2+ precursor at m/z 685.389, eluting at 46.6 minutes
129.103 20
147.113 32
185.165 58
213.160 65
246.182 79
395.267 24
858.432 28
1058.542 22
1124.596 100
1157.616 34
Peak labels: 129.103 y1-H2O; 147.113 y1; 185.165 a2; 213.160 b2; 246.182 y2; 395.267 b4-H2O; 858.432 y7; 1058.542 y9; 1124.596 b10; 1157.616 y10
Interpretation: VIVTVPREDDVK
How sure: 0.45
Alternative assignments: VLVTVPREDDVK, 0.45
These differ only by I and L, which have the same mass.

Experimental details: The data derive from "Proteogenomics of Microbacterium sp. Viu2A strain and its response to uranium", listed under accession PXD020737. Source organism: Microbacterium sp. Shotgun proteomics of the bacterium Microbacterium sp. Viu2A exposed to 10 µM uranyl nitrate versus an unexposed control. Cells were sampled 30 min, 4 h and 24 h after exposure, and proteins were identified against a database derived from the strain's complete genome. Proteins separated briefly by SDS-PAGE, excised as polyacrylamide bands, trypsin-digested; peptides analysed by nanoLC-MS/MS on a Q Exactive HF with a 180-min gradient. Experimental condition: strain: Viu2A. The proteins had been digested by trypsin. The mass spectrometer was Q Exactive HF.